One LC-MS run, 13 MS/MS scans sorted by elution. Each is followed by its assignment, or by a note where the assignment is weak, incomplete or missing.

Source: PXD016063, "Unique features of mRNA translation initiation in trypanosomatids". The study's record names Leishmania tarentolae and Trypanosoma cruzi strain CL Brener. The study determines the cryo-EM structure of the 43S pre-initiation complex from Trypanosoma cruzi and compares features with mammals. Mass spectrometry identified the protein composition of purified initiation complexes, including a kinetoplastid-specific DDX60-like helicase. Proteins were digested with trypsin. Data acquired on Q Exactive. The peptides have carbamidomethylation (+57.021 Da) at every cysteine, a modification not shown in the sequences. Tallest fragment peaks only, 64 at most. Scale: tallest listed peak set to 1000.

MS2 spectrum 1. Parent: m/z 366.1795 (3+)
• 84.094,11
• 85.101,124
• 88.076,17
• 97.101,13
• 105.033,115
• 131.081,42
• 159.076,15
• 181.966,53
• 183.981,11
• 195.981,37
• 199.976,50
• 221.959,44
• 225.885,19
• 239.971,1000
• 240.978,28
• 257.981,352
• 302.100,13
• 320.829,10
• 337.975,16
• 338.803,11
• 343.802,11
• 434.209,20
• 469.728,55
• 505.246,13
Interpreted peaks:
- 434.209: y6²⁺
- 469.728: y7²⁺ +A
- 505.246: y8²⁺ +A
- 159.076: b2 +SA
- 131.081: a2
Rank 1: SAAMEEFRR
How sure: fairly confident, 90%
Alternative assignments: none
Monoisotopic mass: 1095.5131 Da

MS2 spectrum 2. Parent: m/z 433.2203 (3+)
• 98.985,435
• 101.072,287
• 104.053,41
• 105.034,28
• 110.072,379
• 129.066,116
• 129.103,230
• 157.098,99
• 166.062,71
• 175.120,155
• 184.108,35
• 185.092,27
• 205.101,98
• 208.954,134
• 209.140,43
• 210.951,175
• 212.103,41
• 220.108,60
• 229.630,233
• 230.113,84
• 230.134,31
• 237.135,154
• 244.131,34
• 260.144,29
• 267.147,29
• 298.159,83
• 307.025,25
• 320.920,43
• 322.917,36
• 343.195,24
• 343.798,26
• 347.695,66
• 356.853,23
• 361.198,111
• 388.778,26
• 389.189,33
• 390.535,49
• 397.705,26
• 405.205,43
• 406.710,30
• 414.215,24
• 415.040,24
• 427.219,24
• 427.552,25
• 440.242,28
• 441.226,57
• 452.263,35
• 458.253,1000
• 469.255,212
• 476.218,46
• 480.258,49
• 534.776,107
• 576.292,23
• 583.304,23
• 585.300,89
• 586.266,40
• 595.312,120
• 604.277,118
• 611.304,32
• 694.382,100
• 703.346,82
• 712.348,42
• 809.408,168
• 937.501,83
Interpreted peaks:
- 175.120: y1 +R
- 361.198: y2 +W
- 458.253: y3 +P
- 229.630: y3²⁺
- 595.312: y4 +H
- 298.159: y4²⁺
- 694.382: y5 +V
- 347.695: y5²⁺
- 809.408: y6 +D
- 405.205: y6²⁺
- 937.501: y7 +K
- 469.255: y7²⁺
- 534.776: y8²⁺ +M
- 356.853: y8³⁺
- 585.300: y9²⁺ +T
- 390.535: y9³⁺
- 414.215: y10³⁺ +A
- 129.066: b2 +GA
- 230.113: b3 +T
- 604.277: b6 +MKD
- 703.346: b7 +V
- 440.242: y3-H2O
- 441.226: y3-NH3
- 576.292: y9-H2O²⁺
- 212.103: b3-H2O
- 586.266: b6-H2O
- 101.072: a2
- 427.219: prec-H2O³⁺
- 209.140: internal VH-CO
- 237.135: internal VH
- 244.131: internal KD
- 260.144: internal MK
- 476.218: internal TMKD
- 480.258: internal KDVH
- 104.053: M immonium
- 110.072: H immonium
- 230.134: y3²⁺ iso1
- 427.552: prec-H2O³⁺ iso1
Rank 1: GATMKDVHPWR
How sure: confident, 99%
Alternative assignments: none
Monoisotopic mass: 1296.6397 Da

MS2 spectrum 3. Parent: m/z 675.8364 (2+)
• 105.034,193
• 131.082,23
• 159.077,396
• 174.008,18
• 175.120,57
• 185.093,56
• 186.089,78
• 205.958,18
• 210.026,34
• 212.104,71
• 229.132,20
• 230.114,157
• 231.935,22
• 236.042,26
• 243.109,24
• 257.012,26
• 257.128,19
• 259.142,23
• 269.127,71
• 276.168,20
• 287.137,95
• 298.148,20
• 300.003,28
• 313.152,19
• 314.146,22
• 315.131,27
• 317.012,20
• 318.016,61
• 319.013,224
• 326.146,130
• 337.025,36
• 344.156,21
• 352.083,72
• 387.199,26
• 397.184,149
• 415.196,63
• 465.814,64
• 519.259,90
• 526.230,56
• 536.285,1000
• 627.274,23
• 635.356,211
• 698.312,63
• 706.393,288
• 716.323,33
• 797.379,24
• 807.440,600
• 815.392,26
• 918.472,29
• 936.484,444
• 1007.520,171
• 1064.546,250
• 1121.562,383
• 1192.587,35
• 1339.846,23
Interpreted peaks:
- 175.120: y1 +R
- 1064.546: y8
- 1121.562: y9 +G
- 1192.587: y10 +A
- 159.077: b2 +GT
- 230.114: b3 +A
- 287.137: b4 +G
- 212.104: b3-H2O
- 269.127: b4-H2O
- 131.082: a2
- 259.142: a4
- 243.109: internal AGN
- 344.156: internal TAGN
Rank 1: GTAGNDQGRRYR
How sure: fairly confident, 90%
Alternative assignments: none
Monoisotopic mass: 1349.6549 Da

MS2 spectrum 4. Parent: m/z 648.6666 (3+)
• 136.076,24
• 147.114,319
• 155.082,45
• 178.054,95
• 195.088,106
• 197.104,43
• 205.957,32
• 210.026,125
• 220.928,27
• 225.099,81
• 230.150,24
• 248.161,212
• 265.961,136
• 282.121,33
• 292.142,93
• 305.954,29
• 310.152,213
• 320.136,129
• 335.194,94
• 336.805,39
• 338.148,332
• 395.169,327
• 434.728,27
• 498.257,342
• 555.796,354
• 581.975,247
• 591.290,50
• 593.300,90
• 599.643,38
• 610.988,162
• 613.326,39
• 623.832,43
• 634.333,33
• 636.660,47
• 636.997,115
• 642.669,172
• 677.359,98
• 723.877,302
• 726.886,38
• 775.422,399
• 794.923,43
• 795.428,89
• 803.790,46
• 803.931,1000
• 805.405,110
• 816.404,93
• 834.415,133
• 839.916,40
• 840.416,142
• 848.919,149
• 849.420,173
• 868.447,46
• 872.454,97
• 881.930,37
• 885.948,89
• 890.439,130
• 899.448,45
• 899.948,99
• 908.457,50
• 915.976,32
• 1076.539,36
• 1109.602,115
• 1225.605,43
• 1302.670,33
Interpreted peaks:
- 147.114: y1 +K
- 248.161: y2 +T
- 335.194: y3 +S
- 498.257: y4 +Y
- 868.447: y7 +RVD
- 434.728: y7²⁺
- 555.796: y9²⁺ +IE
- 1225.605: y10 +D
- 677.359: y11²⁺ +K
- 726.886: y12²⁺ +V
- 775.422: y13²⁺ +P
- 803.931: y14²⁺ +G
- 872.454: y15²⁺ +H
- 581.975: y15³⁺
- 915.976: y16²⁺ +S
- 610.988: y16³⁺
- 338.148: b3 +[Acetyl]-ASH
- 395.169: b4 +G
- 591.290: b6 +PV
- 834.415: b8 +KD
- 1076.539: b10 +IE
- 723.877: b13²⁺ +RVD
- 805.405: b14²⁺ +Y
- 848.919: b15²⁺ +S
- 899.448: b16²⁺ +T
- 230.150: y2-H2O
- 794.923: y14-H2O²⁺
- 320.136: b3-H2O
- 816.404: b8-H2O
- 839.916: b15-H2O²⁺
- 840.416: b15-NH3²⁺
- 890.439: b16-H2O²⁺
- 310.152: a3
- 642.669: prec-H2O³⁺
- 155.082: internal GP
- 195.088: internal HG
- 197.104: internal SH-CO
- 225.099: internal SH
- 282.121: internal SHG
- 292.142: internal HGP
- 136.076: Y immonium
- 849.420: b15²⁺ iso1
Rank 1: [Acetyl]-ASHGPVKDIERVDYSTK
How sure: confident, 99%
Alternative assignments: none
Monoisotopic mass: 1942.9749 Da

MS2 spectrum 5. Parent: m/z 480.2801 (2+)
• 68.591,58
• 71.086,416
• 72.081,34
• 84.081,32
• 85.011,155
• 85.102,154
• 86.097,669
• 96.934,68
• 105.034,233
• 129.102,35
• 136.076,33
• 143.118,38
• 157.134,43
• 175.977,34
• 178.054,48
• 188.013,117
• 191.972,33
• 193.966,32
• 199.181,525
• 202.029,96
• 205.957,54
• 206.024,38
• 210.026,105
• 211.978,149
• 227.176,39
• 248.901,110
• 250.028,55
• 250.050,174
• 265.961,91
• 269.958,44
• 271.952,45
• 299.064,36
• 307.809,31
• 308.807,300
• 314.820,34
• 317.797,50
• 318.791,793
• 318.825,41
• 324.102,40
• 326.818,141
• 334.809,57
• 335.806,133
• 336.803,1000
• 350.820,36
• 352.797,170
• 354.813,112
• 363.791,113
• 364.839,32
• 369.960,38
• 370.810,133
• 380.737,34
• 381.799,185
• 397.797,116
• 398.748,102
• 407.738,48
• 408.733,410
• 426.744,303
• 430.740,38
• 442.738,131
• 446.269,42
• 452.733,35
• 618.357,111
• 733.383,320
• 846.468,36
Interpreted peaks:
- 446.269: y4
- 618.357: y6 +TA
- 733.383: y7 +D
- 846.468: y8 +I
- 227.176: b2 +LI
- 199.181: a2
- 86.097: L/I immonium
Rank 1: LIDTAGLTR
How sure: fairly confident, 95%
Alternative assignments: none
Monoisotopic mass: 958.5447 Da

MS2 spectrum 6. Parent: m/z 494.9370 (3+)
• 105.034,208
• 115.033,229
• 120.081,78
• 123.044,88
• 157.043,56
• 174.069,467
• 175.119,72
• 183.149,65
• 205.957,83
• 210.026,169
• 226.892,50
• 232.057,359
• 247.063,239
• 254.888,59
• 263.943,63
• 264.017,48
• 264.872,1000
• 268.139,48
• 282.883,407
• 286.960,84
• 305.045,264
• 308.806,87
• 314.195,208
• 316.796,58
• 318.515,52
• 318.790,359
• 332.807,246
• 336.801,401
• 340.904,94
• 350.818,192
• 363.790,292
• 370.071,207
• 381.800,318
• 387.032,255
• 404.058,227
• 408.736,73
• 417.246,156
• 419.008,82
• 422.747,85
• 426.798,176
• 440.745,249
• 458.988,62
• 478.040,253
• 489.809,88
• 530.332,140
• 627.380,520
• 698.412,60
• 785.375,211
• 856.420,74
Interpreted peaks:
- 175.119: y1 +R
- 417.246: y3 +IE
- 530.332: y4 +L
- 627.380: y5 +P
- 314.195: y5²⁺
- 698.412: y6 +A
- 785.375: b6
- 856.420: b7 +A
- 268.139: b2-NH3
Rank 1: QRELEEAPLIER
How sure: fairly confident, 90%
Alternative assignments: none
Monoisotopic mass: 1481.7838 Da

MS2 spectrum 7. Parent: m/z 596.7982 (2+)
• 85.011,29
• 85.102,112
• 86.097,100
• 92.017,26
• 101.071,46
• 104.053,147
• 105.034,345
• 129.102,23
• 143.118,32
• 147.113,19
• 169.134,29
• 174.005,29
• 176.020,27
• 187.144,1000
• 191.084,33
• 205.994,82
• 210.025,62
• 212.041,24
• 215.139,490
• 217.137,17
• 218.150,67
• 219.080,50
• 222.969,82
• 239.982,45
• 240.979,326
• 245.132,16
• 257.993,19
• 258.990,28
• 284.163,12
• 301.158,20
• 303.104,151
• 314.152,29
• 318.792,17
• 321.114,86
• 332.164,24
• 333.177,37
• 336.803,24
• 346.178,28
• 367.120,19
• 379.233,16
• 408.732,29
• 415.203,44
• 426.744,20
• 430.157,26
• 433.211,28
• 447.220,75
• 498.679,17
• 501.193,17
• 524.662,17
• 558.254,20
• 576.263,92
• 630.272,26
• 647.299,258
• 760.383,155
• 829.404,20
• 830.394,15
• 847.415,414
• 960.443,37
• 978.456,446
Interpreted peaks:
- 147.113: y1 +K
- 218.150: y2 +A
- 333.177: y3 +D
- 447.220: y4 +N
- 576.263: y5 +E
- 647.299: y6 +A
- 760.383: y7 +L
- 847.415: y8 +S
- 978.456: y9 +M
- 215.139: b2 +TL
- 346.178: b3 +M
- 433.211: b4 +S
- 129.102: y1-H2O
- 558.254: y5-H2O
- 630.272: y6-NH3
- 829.404: y8-H2O
- 830.394: y8-NH3
- 960.443: y9-H2O
- 415.203: b4-H2O
- 187.144: a2
- 191.084: internal MS-CO
- 217.137: internal LM-CO
- 219.080: internal MS
- 245.132: internal LM
- 314.152: internal LMS-H2O
- 332.164: internal LMS
- 430.157: internal AEND
- 86.097: L/I immonium
- 104.053: M immonium
Rank 1: TLMSLAENDAK
How sure: confident, 99%
Alternative assignments: none
Monoisotopic mass: 1191.5805 Da

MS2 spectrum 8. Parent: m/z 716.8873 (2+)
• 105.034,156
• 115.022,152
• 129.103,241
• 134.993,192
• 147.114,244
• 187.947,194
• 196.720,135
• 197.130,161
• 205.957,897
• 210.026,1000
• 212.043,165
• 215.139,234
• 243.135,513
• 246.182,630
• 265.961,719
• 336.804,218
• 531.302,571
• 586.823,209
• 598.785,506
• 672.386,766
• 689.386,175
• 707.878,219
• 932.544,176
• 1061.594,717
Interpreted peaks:
- 147.114: y1 +K
- 246.182: y2 +V
- 689.386: y6
- 1061.594: y9 +PFK
- 531.302: y9²⁺
- 243.135: b2 +EL
- 129.103: y1-H2O
- 586.823: y10-H2O²⁺
- 215.139: a2
- 707.878: prec-H2O²⁺
Rank 1: ELEPFKIQSDVK
How sure: fairly confident, 90%
Alternative assignments: none
Monoisotopic mass: 1431.7609 Da

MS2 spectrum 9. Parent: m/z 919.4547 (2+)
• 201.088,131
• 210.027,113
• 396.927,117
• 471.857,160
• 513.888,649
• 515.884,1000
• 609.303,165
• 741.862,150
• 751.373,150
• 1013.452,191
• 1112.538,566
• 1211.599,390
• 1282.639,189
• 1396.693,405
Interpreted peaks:
- 751.373: y6
- 1013.452: y8 +FD
- 1112.538: y9 +V
- 1211.599: y10 +V
- 1282.639: y11 +A
- 1396.693: y12 +N
- 201.088: b2 +EA
- 609.303: b6-H2O
Rank 1: EALQNAVVFDKETMDK
How sure: fairly confident, 90%
Alternative assignments: none
Monoisotopic mass: 1836.8928 Da

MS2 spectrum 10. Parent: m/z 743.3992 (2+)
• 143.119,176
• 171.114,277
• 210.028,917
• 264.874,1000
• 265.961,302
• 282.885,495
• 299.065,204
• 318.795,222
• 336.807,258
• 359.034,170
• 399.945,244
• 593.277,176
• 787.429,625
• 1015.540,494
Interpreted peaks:
- 787.429: y7
- 1015.540: y9 +DI
- 171.114: b2 +GL
- 143.119: a2
Rank 1: GLATQDINALNLDK
How sure: tentative, 60%
Alternative assignments: none

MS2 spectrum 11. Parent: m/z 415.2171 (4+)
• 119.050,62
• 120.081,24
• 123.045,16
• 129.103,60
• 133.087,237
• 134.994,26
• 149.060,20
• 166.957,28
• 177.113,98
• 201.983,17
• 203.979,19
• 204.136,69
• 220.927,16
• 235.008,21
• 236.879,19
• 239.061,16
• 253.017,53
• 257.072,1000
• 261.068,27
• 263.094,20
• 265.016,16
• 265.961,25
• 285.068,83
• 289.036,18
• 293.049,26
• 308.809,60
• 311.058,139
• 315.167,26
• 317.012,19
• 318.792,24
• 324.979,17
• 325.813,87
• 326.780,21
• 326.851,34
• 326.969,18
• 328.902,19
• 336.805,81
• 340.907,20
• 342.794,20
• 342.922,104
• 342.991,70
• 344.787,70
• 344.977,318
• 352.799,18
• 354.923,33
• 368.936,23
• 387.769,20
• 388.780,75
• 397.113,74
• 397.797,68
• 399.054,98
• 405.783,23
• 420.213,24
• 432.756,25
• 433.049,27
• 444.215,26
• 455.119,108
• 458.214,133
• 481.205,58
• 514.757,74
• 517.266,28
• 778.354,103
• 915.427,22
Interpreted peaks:
- 204.136: y2 +GK
- 420.213: y4 +SE
- 517.266: y5 +P
- 778.354: b6
- 915.427: b7 +H
- 458.214: b7²⁺
- 514.757: b8²⁺ +L
- 129.103: y1-H2O
- 315.167: y3-H2O
- 120.081: F immonium
Rank 1: MRDFEVHLLPSEGK
How sure: fairly confident, 90%
Alternative assignments: none
Monoisotopic mass: 1656.8294 Da

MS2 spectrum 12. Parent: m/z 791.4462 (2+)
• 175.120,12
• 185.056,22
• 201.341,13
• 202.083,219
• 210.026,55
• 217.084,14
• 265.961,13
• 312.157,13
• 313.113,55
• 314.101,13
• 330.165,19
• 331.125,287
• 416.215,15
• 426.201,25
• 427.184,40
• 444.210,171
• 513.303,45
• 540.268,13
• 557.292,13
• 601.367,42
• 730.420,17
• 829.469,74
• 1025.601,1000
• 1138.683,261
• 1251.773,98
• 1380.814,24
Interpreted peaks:
- 175.120: y1 +R
- 601.367: y5
- 730.420: y6 +E
- 829.469: y7 +V
- 1025.601: y9 +PV
- 513.303: y9²⁺
- 1138.683: y10 +L
- 1251.773: y11 +I
- 1380.814: y12 +E
- 202.083: b2 +NS
- 331.125: b3 +E
- 444.210: b4 +I
- 557.292: b5 +L
- 185.056: b2-NH3
- 313.113: b3-H2O
- 314.101: b3-NH3
- 426.201: b4-H2O
- 427.184: b4-NH3
- 540.268: b5-NH3
- 416.215: a4
- 217.084: internal SE
- 312.157: internal SEI-H2O
- 330.165: internal SEI
Rank 1: NSEILPVVEAELLR
How sure: confident, 99%
Alternative assignments: none
Monoisotopic mass: 1580.8774 Da

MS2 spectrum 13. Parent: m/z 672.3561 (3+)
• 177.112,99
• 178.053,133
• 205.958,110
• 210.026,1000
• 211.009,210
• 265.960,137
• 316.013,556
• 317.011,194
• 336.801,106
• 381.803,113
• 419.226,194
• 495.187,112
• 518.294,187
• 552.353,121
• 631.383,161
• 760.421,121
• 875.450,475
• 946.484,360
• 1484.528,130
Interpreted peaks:
- 419.226: y4
- 518.294: y5 +V
- 631.383: y6 +I
- 760.421: y7 +E
- 875.450: y8 +D
- 946.484: y9 +A
- 552.353: b5-H2O
Rank 1: NLKTLPECLADEIVNASK
How sure: fairly confident, 90%
Alternative assignments: none
Monoisotopic mass: 2014.0405 Da